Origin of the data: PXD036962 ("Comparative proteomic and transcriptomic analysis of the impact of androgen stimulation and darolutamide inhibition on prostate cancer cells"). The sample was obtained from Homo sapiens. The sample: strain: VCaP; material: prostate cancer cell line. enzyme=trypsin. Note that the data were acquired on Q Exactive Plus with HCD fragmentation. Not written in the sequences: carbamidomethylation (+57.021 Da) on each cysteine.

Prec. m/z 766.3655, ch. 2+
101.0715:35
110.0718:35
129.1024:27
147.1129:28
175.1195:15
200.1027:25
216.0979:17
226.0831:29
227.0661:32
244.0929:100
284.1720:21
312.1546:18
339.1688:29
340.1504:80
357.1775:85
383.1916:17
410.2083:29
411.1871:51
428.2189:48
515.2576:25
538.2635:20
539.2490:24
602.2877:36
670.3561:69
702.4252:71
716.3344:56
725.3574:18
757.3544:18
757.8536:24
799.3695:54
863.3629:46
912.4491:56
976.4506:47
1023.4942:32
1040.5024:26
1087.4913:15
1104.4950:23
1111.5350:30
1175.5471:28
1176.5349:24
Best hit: QDLAQLM(ox)NSSGSHK [99%]
Precursor error: +4.4 ppm | Intensity explained: 79% | Backbone bonds with an ion: 11 of 13 | Protein match: COP9 signalosome complex subunit 4 (COPS4, Q9BT78) | Location: 7-20 | Precursor neutral mass: 1530.716 Da
Annotation: 101.0715 -> a1; 110.0718 -> imm. H; 129.1024 -> y1-H2O; 147.1129 -> y1; 200.1027 -> internal-AQ; 216.0979 -> a2; 226.0831 -> b2-H2O; 227.0661 -> b2-NH3; 244.0929 -> b2; 284.1720 -> y2; 339.1688 -> b3-H2O; 340.1504 -> b3-NH3; 357.1775 -> b3; 410.2083 -> b4-H2O; 411.1871 -> b4-NH3; 428.2189 -> b4; 515.2576 -> y5; 538.2635 -> b5-H2O; 539.2490 -> b5-NH3; 602.2877 -> y6; 716.3344 -> y7; 757.3544 -> prec-H2O 2+; 757.8536 -> prec-NH3 2+; 799.3695 -> b7-NH3; 863.3629 -> y8; 912.4491 -> y9-CH4SO; 976.4506 -> y9; 1040.5024 -> b10-CH4SO; 1104.4950 -> b10; 1175.5471 -> y11